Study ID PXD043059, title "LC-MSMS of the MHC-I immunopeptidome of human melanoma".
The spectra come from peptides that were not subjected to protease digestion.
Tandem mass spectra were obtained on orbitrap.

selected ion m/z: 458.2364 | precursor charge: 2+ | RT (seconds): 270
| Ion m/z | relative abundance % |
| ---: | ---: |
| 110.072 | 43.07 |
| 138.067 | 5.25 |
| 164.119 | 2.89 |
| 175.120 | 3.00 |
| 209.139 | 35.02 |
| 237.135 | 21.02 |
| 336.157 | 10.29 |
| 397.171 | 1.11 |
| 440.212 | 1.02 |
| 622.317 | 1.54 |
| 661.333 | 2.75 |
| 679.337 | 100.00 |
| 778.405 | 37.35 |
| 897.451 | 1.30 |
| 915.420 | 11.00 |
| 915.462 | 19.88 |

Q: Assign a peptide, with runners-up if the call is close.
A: HVGSTTASR - 99%

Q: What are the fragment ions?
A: {"y1+": 175.120, "y6+": 622.317, "y7+": 679.337, "y8+": 778.405, "b2+": 237.135, "y7-H2O+": 661.333, "a2+": 209.139, "prec+": 915.462, "immonium H": 110.072}

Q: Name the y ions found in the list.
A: y1, y6, y7 and y8.

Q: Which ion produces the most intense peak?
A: The m/z 679.337 peak is y7+, meaning the last 7 residues (GSTTASR), charge 1+.

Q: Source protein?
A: Lysine-specific histone demethylase 1A (KDM1A, O60341), residues 680 to 688.

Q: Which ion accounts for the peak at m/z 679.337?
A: The m/z 679.337 peak is y7+, meaning the last 7 residues (GSTTASR), charge 1+.